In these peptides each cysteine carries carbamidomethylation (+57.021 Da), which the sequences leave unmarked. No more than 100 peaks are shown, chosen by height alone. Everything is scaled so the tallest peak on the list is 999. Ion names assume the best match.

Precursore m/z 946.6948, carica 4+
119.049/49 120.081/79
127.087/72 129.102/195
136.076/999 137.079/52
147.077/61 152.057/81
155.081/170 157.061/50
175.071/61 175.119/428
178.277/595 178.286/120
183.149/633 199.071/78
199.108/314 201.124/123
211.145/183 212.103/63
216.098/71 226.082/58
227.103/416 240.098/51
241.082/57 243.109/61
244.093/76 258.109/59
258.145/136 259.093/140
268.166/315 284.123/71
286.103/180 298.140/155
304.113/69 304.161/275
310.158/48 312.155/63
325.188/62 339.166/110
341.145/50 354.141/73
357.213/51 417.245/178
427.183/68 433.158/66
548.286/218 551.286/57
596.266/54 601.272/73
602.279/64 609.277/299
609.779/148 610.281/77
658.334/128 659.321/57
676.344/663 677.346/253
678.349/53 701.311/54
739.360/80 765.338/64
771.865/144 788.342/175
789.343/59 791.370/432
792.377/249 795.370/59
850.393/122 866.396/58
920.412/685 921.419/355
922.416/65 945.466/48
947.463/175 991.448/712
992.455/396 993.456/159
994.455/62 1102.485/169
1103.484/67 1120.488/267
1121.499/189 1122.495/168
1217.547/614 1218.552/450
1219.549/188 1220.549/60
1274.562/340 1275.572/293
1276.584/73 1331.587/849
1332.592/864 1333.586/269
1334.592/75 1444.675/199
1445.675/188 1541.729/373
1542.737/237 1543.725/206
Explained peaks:
120.081 immonium F
127.087 int GP-CO
136.076 immonium Y
137.079 immonium Y 13C
147.077 a2
155.081 int GP
157.061 b2-H2O
175.071 b2
175.119 y1
183.149 int PL-CO
199.108 int PE-CO
201.124 int SL
211.145 int PL
212.103 int GGP
216.098 int SQ
227.103 int PE
240.098 int EQ-H2O
241.082 int EE-H2O
243.109 int QN
244.093 int DQ
258.109 int EQ
258.145 int KE
259.093 int EE
268.166 int PLG
284.123 int GPE
286.103 b3-H2O
298.140 int PEA
304.113 b3
304.161 y2
325.188 int PLGG
341.145 int GGPE
417.245 y3
427.183 int PEAE
433.158 b4
548.286 y4
551.286 int PLGGPE
609.277 y10^2
609.779 y10^2 13C
610.281 y10^2 13C2
658.334 y5-H2O
659.321 y5-NH3
676.344 y5
677.346 y5 13C
678.349 y5 13C2
788.342 b7
789.343 b7 13C
791.370 y6
792.377 y6 13C
920.412 y7
921.419 y7 13C
922.416 y7 13C2
991.448 y8
992.455 y8 13C
993.456 y8 13C2
994.455 y8 13C3
1102.485 y9-H2O
1103.484 y9-H2O 13C
1120.488 y9
1121.499 y9 13C
1122.495 y9 13C2
1217.547 y10
1218.552 y10 13C
1219.549 y10 13C2
1220.549 y10 13C3
1274.562 y11
1275.572 y11 13C
1276.584 y11 13C2
1331.587 y12
1332.592 y12 13C
1333.586 y12 13C2
1334.592 y12 13C3
1444.675 y13
1445.675 y13 13C
1541.729 y14
1542.737 y14 13C
Best candidate: SSEEQNLESLITFKEESQYPLGGPEAEDQMLER
Probability: 99%
Other possibilities: n/a
Formula: C161H251N41O62S; Precursor mass error: +0.8 ppm; Matched intensity: 86%; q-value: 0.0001; Protein match: Nestin (Nes, Q6P5H2); Position in protein: 644-676; Organism: Mus musculus; Order not shown by the fragments: Q5-L7, E8-Y19

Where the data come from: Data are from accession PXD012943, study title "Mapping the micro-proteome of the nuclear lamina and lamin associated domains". The analysed material came from Mus musculus. Nuclei isolated, lysed in urea, trypsin digested, biotinylated peptides enriched with anti-biotin antibody (BioSITe), C18 desalted; nanoLC-MS/MS on Orbitrap Fusion Lumos, 95 min gradient, HCD. Peptides were produced with trypsin as the protease. Fragmented using HCD.